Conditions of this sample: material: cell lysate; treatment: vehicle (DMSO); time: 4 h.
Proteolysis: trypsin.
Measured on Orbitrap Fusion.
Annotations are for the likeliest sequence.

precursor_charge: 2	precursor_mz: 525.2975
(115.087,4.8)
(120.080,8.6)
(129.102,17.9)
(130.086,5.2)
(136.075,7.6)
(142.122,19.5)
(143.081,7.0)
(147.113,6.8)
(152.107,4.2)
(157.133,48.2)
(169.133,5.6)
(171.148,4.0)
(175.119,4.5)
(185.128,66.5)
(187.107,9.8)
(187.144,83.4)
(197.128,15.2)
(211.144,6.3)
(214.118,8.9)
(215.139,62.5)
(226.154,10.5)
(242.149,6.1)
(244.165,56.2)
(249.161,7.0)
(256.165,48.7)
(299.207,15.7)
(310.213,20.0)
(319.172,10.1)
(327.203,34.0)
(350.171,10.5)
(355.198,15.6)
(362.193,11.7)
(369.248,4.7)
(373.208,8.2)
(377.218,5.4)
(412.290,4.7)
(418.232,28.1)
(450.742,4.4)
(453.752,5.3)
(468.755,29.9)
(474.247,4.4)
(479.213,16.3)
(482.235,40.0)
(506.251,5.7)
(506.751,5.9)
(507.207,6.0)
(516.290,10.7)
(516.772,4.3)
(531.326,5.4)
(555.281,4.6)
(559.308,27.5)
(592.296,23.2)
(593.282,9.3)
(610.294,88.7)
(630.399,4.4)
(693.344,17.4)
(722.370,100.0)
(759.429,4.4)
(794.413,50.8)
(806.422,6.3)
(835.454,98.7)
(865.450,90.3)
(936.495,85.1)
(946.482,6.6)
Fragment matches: y1 +K 147.113; y2 +P 244.165; y3 +E 373.208; y4 +K[+58.0055] 559.308; y5 +Y 722.370; y6 +I 835.454; y6 2+ 418.232; y7 +T 936.495; y7 2+ 468.755; b2 +IT 215.139; b6 806.422; y1-H2O 129.102; y1-NH3 130.086; y2-H2O 226.154; y3-H2O 355.198; b2-H2O 197.128; b3-H2O 310.213; a2 187.144; prec-H2O 2+ 516.290; YK[+58.0055] internal 350.171; YK[+58.0055]E internal 479.213; IYK[+58.0055]E internal 592.296; Y immonium 136.075
ID: ITIYK[+58.0055]EPK
Confidence: 75%
Alternatives: nothing close
Measured neutral mass: 1048.580 Da